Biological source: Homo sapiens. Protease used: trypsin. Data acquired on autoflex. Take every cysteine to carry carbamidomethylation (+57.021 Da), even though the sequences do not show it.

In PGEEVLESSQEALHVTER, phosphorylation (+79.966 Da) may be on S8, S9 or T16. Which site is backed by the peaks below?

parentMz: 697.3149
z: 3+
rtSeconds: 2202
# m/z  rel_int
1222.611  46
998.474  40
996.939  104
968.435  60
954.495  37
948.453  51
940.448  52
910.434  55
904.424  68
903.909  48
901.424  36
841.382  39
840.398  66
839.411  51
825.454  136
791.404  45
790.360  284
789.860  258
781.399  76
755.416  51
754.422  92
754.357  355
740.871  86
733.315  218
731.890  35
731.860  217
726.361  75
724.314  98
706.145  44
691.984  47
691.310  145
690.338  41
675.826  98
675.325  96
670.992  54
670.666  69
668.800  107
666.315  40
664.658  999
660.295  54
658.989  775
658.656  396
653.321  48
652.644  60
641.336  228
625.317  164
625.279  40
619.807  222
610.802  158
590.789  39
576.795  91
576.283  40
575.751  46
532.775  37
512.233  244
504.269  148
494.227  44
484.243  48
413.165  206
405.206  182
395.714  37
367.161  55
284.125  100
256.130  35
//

So it is S9: PGEEVLESS(+79.97)QEALHVTER. Supporting ion data: y10++ at 625.279 and b8 at 841.382. Fit: S9, not S8. Putting the modification on S9 matches y3 at 405.206, y4 at 504.269 and y5 at 641.336; putting it on T16 does not.

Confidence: 0.98
Fragment assignments: 256.130 is a3, 284.125 is b3, 405.206 is y3, 413.165 is b4, 494.227 is b5-H2O, 504.269 is y4, 512.233 is b5, 532.775 is y9-H2O++, 576.283 is y10-H3PO4++, 619.807 is y11-H3PO4++, 625.279 is y10++, 625.317 is b6, 641.336 is y5, 664.658 is parent-H3PO4+++, 668.800 is y11++, 691.310 is parent-H2O+++, 724.314 is y12-H2O++, 726.361 is a7, 733.315 is y12++, 740.871 is y13-H3PO4++, 754.357 is b7, 754.422 is y6, 789.860 is y13++, 790.360 is y13++ iso1, 825.454 is y7, 841.382 is b8, 903.909 is y15++, 954.495 is y8, 968.435 is y16++, 996.939 is y17++